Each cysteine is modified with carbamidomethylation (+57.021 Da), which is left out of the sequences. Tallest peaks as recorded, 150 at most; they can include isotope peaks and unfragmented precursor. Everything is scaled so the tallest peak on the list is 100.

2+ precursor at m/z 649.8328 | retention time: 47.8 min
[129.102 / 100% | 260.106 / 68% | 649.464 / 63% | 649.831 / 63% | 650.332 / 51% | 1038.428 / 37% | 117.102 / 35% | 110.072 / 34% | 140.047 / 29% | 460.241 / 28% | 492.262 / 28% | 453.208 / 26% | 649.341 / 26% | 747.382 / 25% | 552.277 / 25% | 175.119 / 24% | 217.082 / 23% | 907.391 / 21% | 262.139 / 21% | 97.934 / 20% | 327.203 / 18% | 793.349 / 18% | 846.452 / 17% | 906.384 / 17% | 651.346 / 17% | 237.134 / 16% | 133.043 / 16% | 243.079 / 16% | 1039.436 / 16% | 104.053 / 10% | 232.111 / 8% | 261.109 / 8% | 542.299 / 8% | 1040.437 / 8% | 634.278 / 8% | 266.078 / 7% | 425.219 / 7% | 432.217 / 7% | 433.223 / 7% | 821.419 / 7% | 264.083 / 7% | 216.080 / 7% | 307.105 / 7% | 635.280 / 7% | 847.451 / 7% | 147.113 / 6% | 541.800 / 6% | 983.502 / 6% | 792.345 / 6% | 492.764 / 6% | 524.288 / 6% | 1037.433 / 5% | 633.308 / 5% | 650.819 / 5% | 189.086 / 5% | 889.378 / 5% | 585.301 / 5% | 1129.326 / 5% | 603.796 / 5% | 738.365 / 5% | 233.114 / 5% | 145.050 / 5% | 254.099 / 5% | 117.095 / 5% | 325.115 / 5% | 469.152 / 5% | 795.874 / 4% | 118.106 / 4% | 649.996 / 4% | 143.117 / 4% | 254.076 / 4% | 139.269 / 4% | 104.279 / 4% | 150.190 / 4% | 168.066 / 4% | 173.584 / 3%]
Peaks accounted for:
262.139 → y2 +KD
460.241 → y4 +PT
747.382 → y7 +VST
846.452 → y8 +V
983.502 → y9 +H
492.262 → y9^2
541.800 → y10^2 +V
217.082 → b2 +SE
453.208 → b4 +VH
552.277 → b5 +V
738.365 → b7 +VS
821.419 → b8-18
189.086 → a2
649.831 → parent^2
327.203 → int PTK
110.072 → imm(H)
492.764 → y9^2 isotope
542.299 → y10^2 isotope
650.332 → parent^2 isotope
847.451 → y8 isotope
What it could be:
1. SEVHVVSTPTKD 99%
PTMs: none; Intensity explained: 35%; Bonds covered: 7 of 11; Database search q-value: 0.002; Protein: Vitellogenin (NEMVEDRAFT_v1g205229, A7S177); Organism: Nematostella vectensis; Measured neutral mass: 1297.651 Da; Peptide ends: one end was not made by the enzyme; Order not fixed by the main ion series: S1-E2, V6-S7, P9-T10, K11-D12

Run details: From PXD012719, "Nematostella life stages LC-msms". The sample material stems from Nematostella vectensis. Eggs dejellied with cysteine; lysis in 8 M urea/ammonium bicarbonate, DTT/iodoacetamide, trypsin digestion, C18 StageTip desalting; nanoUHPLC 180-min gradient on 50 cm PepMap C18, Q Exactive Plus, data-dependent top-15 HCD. Cleaved with trypsin. Fragment ions were generated by HCD.